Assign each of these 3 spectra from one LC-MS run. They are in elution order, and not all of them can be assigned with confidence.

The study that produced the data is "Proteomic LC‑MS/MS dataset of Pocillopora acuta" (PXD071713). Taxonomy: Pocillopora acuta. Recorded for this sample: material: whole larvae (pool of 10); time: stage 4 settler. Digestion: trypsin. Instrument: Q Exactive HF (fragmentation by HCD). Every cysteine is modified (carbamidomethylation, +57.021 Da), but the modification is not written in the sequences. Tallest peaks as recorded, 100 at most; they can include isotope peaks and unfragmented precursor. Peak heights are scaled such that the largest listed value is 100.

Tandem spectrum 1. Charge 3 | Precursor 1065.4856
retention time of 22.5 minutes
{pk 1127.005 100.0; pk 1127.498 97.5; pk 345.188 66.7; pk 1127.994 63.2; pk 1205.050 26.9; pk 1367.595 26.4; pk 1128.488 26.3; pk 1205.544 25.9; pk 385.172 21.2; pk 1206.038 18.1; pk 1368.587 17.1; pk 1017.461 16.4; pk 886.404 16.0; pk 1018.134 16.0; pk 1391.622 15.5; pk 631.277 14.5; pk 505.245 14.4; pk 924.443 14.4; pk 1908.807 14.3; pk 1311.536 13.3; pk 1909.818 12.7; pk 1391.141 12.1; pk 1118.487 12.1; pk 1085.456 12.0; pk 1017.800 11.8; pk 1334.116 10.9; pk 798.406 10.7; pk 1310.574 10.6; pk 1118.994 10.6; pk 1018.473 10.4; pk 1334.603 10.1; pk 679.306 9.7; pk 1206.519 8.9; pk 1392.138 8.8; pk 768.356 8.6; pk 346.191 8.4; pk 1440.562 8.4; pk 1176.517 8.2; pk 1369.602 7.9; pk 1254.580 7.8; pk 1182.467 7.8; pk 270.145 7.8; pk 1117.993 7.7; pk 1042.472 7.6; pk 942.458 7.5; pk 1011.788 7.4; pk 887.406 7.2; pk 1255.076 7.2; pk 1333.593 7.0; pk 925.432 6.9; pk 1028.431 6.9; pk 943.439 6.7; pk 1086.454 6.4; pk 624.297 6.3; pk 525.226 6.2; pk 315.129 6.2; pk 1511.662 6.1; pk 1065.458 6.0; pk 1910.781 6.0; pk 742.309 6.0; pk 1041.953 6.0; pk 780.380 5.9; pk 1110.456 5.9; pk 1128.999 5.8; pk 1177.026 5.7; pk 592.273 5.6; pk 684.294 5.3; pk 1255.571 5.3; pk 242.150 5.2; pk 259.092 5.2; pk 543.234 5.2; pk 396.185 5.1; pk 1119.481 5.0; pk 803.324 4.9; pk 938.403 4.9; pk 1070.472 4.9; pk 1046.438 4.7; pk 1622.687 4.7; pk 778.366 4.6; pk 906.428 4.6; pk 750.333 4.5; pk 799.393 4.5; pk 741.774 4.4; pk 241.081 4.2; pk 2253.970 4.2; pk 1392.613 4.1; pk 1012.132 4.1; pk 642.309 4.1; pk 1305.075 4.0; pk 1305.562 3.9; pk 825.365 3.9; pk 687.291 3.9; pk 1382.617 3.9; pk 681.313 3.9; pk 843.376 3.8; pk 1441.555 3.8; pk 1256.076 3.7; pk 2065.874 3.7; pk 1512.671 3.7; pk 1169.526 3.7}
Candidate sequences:
- GSP[Oxidation]GVDGTVGVP[Oxidation]GPM[Oxidation]GSAGAKGPQGPQGDNGDP[Oxidation]GR	medium, 70%
Peak annotations:
  270.145 internal P[Oxidation]GV
  315.129 b4
  345.188 y3
  346.191 y3 iso1
  385.172 internal P[Oxidation]GVD
  396.185 b5-H2O
  543.234 y11 2+
  631.277 y6
  684.294 y14 2+
  687.291 b8
  768.356 b9-H2O
  803.324 y8
  825.365 b10-H2O
  843.376 b10
  924.443 b11-H2O
  942.458 b11
  1017.461 y33 3+
  1017.800 y33 3+ iso1
  1018.134 y33 3+ iso2
  1018.473 y33 3+ iso3
  1028.431 y10
  1041.953 y22 2+
  1070.472 y23 2+
  1085.456 y11
  1086.454 y11 iso1
  1117.993 y24-H2O 2+
  1118.487 y24-NH3 2+
  1118.994 y24-NH3 2+ iso1
  1127.005 y24 2+
  1127.498 y24 2+ iso1
  1127.994 y24 2+ iso2
  1128.488 y24 2+ iso3
  1176.517 y25 2+
  1177.026 y25 2+ iso1
  1205.050 y26 2+
  1205.544 y26 2+ iso1
  1206.038 y26 2+ iso2
  1254.580 y27 2+
  1255.076 y27 2+ iso1
  1255.571 y27 2+ iso2
  1256.076 y27 2+ iso3
  1305.075 y28 2+
  1310.574 y13
  1333.593 y29 2+
  1367.595 y14
  1368.587 y14 iso1
  1369.602 y14 iso2
  1382.617 y30-NH3 2+
  1391.141 y30 2+
  2065.874 y22-NH3

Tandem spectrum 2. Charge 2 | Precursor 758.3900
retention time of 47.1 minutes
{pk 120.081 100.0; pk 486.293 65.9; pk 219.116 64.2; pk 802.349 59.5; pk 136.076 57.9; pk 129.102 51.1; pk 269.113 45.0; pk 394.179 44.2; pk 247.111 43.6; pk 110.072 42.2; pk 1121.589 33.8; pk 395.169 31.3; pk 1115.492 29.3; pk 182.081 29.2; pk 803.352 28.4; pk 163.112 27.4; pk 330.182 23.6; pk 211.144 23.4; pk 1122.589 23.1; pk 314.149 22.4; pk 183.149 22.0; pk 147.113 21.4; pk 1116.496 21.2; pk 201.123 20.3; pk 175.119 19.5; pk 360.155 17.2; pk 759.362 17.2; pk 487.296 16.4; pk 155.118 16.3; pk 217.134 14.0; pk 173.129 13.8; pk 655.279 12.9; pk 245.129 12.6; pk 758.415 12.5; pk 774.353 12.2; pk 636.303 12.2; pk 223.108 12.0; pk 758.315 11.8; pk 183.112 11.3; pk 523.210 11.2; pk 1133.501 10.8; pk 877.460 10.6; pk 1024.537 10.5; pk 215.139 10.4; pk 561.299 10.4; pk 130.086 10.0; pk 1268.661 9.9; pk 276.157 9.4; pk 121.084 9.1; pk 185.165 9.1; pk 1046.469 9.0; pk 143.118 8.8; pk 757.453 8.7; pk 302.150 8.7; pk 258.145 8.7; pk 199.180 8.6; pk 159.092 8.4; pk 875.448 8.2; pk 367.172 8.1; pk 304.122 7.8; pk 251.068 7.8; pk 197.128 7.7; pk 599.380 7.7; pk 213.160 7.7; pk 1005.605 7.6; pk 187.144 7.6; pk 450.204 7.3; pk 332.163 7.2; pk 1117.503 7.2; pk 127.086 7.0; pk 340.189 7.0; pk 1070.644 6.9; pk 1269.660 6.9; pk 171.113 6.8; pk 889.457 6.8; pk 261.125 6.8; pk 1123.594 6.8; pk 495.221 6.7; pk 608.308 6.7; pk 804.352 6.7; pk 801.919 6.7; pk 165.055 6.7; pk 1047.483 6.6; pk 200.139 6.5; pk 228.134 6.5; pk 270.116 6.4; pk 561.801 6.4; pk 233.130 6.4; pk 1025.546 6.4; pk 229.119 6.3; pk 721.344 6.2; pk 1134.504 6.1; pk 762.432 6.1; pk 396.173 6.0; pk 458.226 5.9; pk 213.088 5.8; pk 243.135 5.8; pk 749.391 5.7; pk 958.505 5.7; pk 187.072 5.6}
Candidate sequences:
- M[Oxidation]VFPFDYLPIEK picked at isotope +1	high, 99%
Elemental formula: C74H107N13O19S
Peak annotations:
  120.081 F immonium
  121.084 F immonium iso1
  129.102 y1-H2O
  130.086 y1-NH3
  136.076 Y immonium
  147.113 y1
  183.112 b2-CH4SO
  219.116 a2
  247.111 b2
  258.145 y2-H2O
  276.157 y2
  330.182 b3-CH4SO
  340.189 internal PIE
  360.155 internal PFD
  394.179 b3
  486.293 y4
  487.296 internal YLPI
  561.299 y9 2+
  561.801 y9 2+ iso1
  599.380 y5
  636.303 internal PFDYL
  762.432 y6
  877.460 y7
  1024.537 y8
  1025.546 y8 iso1
  1121.589 y9
  1122.589 y9 iso1
  1123.594 y9 iso2
  1268.661 y10
  1269.660 y10 iso1

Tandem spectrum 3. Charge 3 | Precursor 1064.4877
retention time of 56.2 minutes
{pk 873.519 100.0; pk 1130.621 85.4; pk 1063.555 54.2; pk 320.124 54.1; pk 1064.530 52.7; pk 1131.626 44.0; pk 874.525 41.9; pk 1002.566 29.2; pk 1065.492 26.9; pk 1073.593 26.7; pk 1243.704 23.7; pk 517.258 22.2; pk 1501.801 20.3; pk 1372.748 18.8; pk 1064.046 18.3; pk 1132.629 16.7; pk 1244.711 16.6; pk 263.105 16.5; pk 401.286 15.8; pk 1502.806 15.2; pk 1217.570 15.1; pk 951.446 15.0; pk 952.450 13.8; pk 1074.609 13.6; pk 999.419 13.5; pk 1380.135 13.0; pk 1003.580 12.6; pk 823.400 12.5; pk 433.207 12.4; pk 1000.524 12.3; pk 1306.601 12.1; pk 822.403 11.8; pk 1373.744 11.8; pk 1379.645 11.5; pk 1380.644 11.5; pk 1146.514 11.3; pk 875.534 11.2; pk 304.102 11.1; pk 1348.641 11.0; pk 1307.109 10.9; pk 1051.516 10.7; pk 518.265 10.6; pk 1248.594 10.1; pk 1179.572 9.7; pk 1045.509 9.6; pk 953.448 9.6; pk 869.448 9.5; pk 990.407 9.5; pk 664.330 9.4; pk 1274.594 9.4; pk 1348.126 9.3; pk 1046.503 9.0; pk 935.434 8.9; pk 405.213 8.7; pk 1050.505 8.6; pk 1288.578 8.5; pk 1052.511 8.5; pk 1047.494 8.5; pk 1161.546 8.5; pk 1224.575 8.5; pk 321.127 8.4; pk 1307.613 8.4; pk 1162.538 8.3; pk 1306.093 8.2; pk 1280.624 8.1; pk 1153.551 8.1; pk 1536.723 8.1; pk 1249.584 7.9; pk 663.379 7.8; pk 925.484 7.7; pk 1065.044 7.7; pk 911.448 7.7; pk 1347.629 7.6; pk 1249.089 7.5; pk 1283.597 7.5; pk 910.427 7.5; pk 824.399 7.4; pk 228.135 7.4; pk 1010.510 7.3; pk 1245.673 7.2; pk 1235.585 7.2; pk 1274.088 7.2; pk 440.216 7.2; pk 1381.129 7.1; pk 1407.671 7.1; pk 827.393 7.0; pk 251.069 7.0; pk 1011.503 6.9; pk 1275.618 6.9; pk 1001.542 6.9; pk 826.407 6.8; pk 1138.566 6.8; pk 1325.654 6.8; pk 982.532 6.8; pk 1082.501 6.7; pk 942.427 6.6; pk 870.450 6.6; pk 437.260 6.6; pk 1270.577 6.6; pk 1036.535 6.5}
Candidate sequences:
- GFDLFDSCM[Oxidation]DEDKIEELGAEPLFDLIR picked at isotope +1	high, 99%
Elemental formula: C140H212N32O49S2
Peak annotations:
  263.105 internal FD
  320.124 b3
  321.127 b3 iso1
  401.286 y3
  405.213 a4
  433.207 b4
  437.260 y7 2+
  663.379 y5
  873.519 y7
  874.525 y7 iso1
  875.534 y7 iso2
  1002.566 y8
  1051.516 y18 2+
  1073.593 y9
  1130.621 y10
  1131.626 y10 iso1
  1132.629 y10 iso2
  1243.704 y11
  1244.711 y11 iso1
  1248.594 y21 2+
  1249.089 y21 2+ iso1
  1249.584 y21 2+ iso2
  1306.093 y22 2+
  1306.601 y22 2+ iso1
  1307.109 y22 2+ iso2
  1307.613 y22 2+ iso3
  1347.629 y23-CH4SO 2+
  1348.126 y23-CH4SO 2+ iso1
  1372.748 y12
  1373.744 y12 iso1
  1379.645 y23 2+
  1380.135 y23 2+ iso1
  1380.644 y23 2+ iso2
  1501.801 y13
  1502.806 y13 iso1